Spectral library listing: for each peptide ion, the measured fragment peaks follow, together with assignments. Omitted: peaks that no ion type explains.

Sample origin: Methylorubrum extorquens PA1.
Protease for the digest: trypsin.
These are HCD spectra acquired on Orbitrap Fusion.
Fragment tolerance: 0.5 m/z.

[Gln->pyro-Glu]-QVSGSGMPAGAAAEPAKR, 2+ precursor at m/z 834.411
[175.18, 123] "y1"
[337.11, 134] "b4-H2O"
[355.12, 250] "b4"
[424.14, 90] "b5-H2O"
[435.67, 93] "y9 2+"
[442.14, 106] "b5"
[471.31, 289] "y4"
[472.29, 120] "y4 M+1"
[481.21, 629] "b6-H2O"
[499.22, 475] "b6"
[519.78, 686] "y11 2+"
[600.37, 117] "y5"
[630.36, 121] "b7"
[671.53, 179] "y6"
[685.81, 84] "y15 2+"
[742.45, 124] "y7"
[798.36, 117] "b9"
[825.52, 77] "precursor-H2O 2+"
[855.45, 83] "b10"
[870.61, 273] "y9"
[871.74, 86] "y9 M+1"
[941.61, 86] "y10"
[1038.65, 999] "y11"
[1039.59, 202] "y11 M+1"
Est. probability: 0.99

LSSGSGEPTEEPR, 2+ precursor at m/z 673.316
[173.09, 107] "a2"
[175.14, 35] "y1"
[183.08, 72] "b2-H2O"
[201.20, 105] "b2"
[270.16, 68] "b3-H2O"
[272.06, 298] "y2"
[364.86, 126] "y6 2+"
[401.27, 110] "y3"
[402.29, 27] "y3 M+1"
[513.28, 29] "y4-NH3"
[564.21, 80] "y11-H2O 2+"
[573.45, 49] "y11 2+"
[600.32, 62] "b7-H2O"
[618.40, 30] "b7"
[631.45, 41] "y5"
[728.39, 999] "y6"
[729.43, 593] "y6 M+1"
[857.43, 67] "y7"
[914.46, 137] "y8"
[1001.52, 76] "y9"
[1002.57, 45] "y9 M+1"
[1058.55, 62] "y10"
[1145.46, 61] "y11"
[1232.61, 34] "y12"
Est. probability: 0.99

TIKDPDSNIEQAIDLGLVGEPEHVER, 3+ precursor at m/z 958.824
[187.16, 320] "a2"
[304.22, 136] "y2"
[458.37, 296] "b4"
[459.25, 115] "b4 M+1"
[526.47, 308] "y9 2+"
[540.43, 127] "y4"
[704.66, 180] "b13-H2O 2+"
[766.59, 900] "y6"
[767.44, 317] "y6 M+1"
[855.92, 234] "b16 2+"
[881.64, 350] "y16 2+"
[895.39, 227] "y7"
[952.55, 999] "y8"
[953.72, 730] "y8 M+1"
[1051.62, 591] "y9"
[1052.60, 441] "y9 M+1"
[1221.64, 235] "y11"
[1222.72, 130] "y11 M+1"
[1266.95, 186] "y23 2+"
[1312.78, 233] "b12"
[1334.82, 122] "y12"
[1449.82, 172] "y13"
Est. probability: 0.99